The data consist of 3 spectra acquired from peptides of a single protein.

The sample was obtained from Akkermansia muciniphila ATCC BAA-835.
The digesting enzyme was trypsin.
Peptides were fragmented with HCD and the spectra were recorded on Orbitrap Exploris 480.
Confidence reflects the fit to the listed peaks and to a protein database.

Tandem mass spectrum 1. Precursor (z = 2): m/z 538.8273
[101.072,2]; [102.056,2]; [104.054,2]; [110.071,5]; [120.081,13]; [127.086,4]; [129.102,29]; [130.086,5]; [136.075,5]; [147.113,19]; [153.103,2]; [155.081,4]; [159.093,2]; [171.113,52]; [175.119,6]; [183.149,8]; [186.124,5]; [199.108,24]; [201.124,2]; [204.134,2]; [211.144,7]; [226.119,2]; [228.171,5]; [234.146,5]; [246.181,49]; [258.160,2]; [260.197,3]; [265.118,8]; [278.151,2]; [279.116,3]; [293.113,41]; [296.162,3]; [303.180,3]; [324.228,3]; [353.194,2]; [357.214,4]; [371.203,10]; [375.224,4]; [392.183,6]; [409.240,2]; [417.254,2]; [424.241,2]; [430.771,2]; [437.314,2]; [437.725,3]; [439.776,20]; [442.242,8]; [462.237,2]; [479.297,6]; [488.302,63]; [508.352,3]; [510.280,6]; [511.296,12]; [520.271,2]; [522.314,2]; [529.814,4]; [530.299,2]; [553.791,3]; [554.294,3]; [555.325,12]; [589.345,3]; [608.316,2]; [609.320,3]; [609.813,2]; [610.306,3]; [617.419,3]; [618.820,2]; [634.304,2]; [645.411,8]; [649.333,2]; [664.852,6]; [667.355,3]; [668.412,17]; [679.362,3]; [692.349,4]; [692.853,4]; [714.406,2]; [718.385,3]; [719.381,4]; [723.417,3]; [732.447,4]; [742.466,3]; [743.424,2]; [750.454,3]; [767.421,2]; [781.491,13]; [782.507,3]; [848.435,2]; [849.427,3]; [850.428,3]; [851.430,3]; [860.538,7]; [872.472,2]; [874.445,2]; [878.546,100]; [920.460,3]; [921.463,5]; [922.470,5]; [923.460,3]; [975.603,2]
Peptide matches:
1. TPPLILAHSK [99%]
Marked peaks: 110.071 H immonium, 129.102 y1-H2O, 130.086 y1-NH3, 147.113 y1, 171.113 a2, 183.149 int(PL-CO), 199.108 b2, 211.144 int(PL), 234.146 y2, 278.151 b3-H2O, 296.162 b3, 324.228 int(PLI), 353.194 y3-H2O, 371.203 y3, 409.240 b4, 430.771 y8-H2O++, 437.314 int(PLIL), 439.776 y8++, 442.242 y4, 479.297 y9-H2O++, 488.302 y9++, 508.352 int(PLILA), 555.325 y5, 645.411 int(PLILAH), 668.412 y6, 781.491 y7, 860.538 y8-H2O, 878.546 y8, 975.603 y9
Probable second peptide in the scan: NGERPLVFEGKAMETANKR/4 at m/z 537.53, with 175.119 y1, 417.254 y3, 589.345 y5, 667.355 b6, 718.385 y6, 849.427 y7, 920.460 y8

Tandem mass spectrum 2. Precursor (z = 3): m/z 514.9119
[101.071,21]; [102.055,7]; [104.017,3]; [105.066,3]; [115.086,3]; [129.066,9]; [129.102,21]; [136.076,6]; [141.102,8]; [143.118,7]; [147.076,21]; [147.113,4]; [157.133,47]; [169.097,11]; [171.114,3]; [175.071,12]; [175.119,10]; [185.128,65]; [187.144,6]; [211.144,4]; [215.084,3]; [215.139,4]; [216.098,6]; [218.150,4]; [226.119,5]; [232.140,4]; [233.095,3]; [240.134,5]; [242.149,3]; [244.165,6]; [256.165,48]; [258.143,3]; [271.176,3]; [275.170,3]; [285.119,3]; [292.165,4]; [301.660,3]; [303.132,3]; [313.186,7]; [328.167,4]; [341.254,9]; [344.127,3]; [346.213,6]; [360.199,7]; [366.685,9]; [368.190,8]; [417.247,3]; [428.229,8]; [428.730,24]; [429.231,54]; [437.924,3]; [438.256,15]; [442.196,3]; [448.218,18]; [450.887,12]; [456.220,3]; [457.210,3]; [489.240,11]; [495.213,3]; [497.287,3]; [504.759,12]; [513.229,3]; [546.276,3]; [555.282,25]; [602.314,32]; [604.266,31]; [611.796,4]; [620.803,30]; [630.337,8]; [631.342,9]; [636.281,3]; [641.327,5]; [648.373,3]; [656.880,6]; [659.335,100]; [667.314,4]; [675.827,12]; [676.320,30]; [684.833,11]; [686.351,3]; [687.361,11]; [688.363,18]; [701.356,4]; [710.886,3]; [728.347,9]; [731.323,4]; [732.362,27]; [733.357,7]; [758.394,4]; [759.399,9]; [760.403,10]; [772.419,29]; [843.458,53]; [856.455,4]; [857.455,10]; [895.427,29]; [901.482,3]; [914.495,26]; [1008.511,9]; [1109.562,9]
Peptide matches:
1. SSQMTLYKDEQGR [99%]
Marked peaks: 101.071 Q immonium, 102.055 E immonium, 136.076 Y immonium, 147.076 a2, 175.071 b2, 175.119 y1, 232.140 y2, 285.119 b3-H2O, 303.132 b3, 360.199 y3, 366.685 y6++, 448.218 y7++, 489.240 y4, 504.759 y8++, 546.276 y9-H2O++, 555.282 y9++, 604.266 y5, 611.796 y10-H2O++, 620.803 y10++, 675.827 y11-H2O++, 676.320 y11-NH3++, 684.833 y11++, 728.347 y12++, 732.362 y6, 895.427 y7, 1008.511 y8, 1109.562 y9

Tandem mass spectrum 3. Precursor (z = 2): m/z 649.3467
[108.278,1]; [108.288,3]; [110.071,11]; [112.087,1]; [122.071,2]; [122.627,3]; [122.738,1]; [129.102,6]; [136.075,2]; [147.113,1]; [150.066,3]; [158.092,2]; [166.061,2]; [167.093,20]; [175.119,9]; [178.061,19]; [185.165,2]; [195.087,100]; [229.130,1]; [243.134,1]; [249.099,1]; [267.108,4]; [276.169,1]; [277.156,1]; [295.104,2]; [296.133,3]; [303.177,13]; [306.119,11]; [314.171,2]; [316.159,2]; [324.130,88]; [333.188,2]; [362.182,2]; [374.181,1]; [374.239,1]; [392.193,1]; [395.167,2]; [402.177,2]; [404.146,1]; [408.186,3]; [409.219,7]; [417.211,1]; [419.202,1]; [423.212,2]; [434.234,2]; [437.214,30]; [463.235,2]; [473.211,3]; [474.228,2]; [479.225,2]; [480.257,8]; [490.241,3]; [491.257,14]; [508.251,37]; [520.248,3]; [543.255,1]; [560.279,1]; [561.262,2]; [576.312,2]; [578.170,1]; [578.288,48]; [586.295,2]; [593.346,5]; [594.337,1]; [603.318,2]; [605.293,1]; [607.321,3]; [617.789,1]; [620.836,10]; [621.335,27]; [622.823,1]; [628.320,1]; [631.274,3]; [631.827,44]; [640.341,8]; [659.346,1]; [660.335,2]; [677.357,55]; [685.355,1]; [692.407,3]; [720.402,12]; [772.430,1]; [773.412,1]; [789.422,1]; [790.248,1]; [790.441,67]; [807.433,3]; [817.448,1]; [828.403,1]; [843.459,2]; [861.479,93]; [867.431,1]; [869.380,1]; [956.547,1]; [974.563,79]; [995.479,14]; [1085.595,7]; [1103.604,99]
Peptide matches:
1. GHELALVSGTGTR [99%]
Marked peaks: 110.071 H immonium, 112.087 R-NH3 immonium, 158.092 y1-NH3, 167.093 a2, 175.119 y1, 195.087 b2, 243.134 int(EL), 249.099 int(HE-H2O), 267.108 int(HE), 276.169 y2, 296.133 a3, 306.119 b3-H2O, 314.171 int(ELA), 316.159 y3-NH3, 324.130 b3, 333.188 y3, 409.219 a4, 417.211 y4-NH3, 419.202 b4-H2O, 434.234 y4, 437.214 b4, 474.228 y5-NH3, 480.257 a5, 490.241 b5-H2O, 491.257 y5, 508.251 b5, 560.279 y6-H2O, 561.262 y6-NH3, 578.288 y6, 620.836 y12++, 621.335 b6, 640.341 prec-H2O++, 659.346 y7-H2O, 660.335 y7-NH3, 677.357 y7, 692.407 a7, 720.402 b7, 772.430 y8-H2O, 773.412 y8-NH3, 789.422 b8-H2O, 790.441 y8, 807.433 b8, 861.479 y9, 956.547 y10-H2O, 974.563 y10, 1085.595 y11-H2O, 1103.604 y11

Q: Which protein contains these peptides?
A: Alpha-galactosidase (Amuc_0855, B2UQF3).

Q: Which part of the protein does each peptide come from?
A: SSQMTLYKDEQGR (12-24), GHELALVSGTGTR (180-192), TPPLILAHSK (262-271).

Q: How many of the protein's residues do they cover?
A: Sequence coverage is 5% (36 of 716 residues).